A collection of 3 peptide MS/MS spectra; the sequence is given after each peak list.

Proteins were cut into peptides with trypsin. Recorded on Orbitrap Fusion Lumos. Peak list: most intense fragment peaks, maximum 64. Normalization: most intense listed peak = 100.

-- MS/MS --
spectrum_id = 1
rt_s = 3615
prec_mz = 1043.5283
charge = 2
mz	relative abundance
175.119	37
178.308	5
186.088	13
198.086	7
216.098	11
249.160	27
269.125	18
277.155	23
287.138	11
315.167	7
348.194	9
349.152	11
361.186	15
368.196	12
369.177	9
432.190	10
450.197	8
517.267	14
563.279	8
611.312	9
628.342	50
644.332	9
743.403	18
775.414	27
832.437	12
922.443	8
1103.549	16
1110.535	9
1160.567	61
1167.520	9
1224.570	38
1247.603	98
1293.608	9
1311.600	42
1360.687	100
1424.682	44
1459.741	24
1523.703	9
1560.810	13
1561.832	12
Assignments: 175.12 (y1) | 361.19 (y3) | 628.34 (y6) | 775.41 (y7) | 922.44 (y8) | 1110.54 (y10) | 1224.57 (y12) | 1424.68 (y14) | 277.16 (b2) | 348.19 (b3) | 563.28 (b5) | 1311.60 (b13) | 611.31 (y6-NH3) | 1103.55 (y11-CH4SO) | 1160.57 (y12-CH4SO) | 1247.60 (y13-CH4SO) | 1360.69 (y14-CH4SO) | 1560.81 (y16-CH4SO) | 644.33 (b6-H2O) | 1293.61 (b13-H2O) | 249.16 (a2) | 186.09 (int(AN)) | 198.09 (int(NT-H2O)) | 216.10 (int(NT)) | 269.13 (int(ANT-H2O)) | 287.14 (int(ANT)) | 315.17 (int(NTV)) | 349.15 (int(YAN)) | 450.20 (int(YANT))
Potential peptides: {"LYANTVLSGGSTM(+15.99)FPGIADR": 0.99}
PTMs: oxidation on M13
Monoisotopic mass: 2085.0201 Da
Matched intensity: 85%
Backbone bonds with an ion: 11 of 19
Cleavage: one end was not made by the enzyme

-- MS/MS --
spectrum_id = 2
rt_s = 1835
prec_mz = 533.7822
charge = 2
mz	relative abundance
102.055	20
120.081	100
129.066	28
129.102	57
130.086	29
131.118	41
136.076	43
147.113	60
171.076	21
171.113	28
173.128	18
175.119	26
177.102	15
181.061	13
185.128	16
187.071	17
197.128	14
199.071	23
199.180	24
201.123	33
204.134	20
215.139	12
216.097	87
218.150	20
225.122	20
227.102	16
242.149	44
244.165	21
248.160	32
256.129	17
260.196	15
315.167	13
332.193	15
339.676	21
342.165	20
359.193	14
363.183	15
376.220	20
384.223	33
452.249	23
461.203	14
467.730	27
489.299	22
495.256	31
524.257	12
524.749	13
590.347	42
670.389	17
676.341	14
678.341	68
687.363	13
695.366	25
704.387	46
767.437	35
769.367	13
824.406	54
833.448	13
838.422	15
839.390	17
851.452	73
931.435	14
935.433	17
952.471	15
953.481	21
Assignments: 147.11 (y1) | 248.16 (y2) | 376.22 (y3) | 489.30 (y4) | 590.35 (y5) | 704.39 (y6) | 851.45 (y7) | 216.10 (b2) | 129.10 (y1-H2O) | 130.09 (y1-NH3) | 359.19 (y3-NH3) | 687.36 (y6-NH3) | 833.45 (y7-H2O) | 199.07 (b2-NH3) | 120.08 (immonium F)
Potential peptides: {"TNFNTLQTK": 0.99}
PTMs: none
Monoisotopic mass: 1065.5455 Da
Matched intensity: 36%
Backbone bonds with an ion: 7 of 8
Cleavage: one end was not made by the enzyme

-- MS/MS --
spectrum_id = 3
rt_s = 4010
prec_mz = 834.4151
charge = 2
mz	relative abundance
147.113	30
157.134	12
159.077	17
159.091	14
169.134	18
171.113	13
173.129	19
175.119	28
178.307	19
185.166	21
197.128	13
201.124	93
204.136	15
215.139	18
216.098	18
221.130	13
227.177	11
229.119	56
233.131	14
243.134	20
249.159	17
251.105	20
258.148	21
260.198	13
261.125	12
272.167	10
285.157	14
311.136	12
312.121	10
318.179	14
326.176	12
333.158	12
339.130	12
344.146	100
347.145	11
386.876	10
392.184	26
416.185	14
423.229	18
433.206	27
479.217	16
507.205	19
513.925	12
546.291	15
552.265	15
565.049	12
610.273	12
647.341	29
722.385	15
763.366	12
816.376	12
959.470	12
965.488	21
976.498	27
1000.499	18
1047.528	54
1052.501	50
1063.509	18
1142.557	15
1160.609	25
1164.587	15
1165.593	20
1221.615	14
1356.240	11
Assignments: 147.11 (y1) | 204.14 (y2) | 318.18 (y3) | 433.21 (y4) | 546.29 (y5) | 647.34 (y6) | 976.50 (y9) | 1047.53 (y10) | 1160.61 (y11) | 229.12 (b2) | 344.15 (b3) | 507.21 (b4) | 416.19 (y4-NH3) | 959.47 (y9-NH3) | 201.12 (a2) | 479.22 (a4) | 159.08 (int(AS)) | 197.13 (int(TL-H2O)) | 215.14 (int(TL)) | 243.13 (int(LE)) | 392.18 (int(LDY))
Potential peptides: {"DLDYLASLETLDNGK isolated at M+1": 0.99}
PTMs: none
Monoisotopic mass: 1665.8097 Da
Matched intensity: 49%
Backbone bonds with an ion: 11 of 14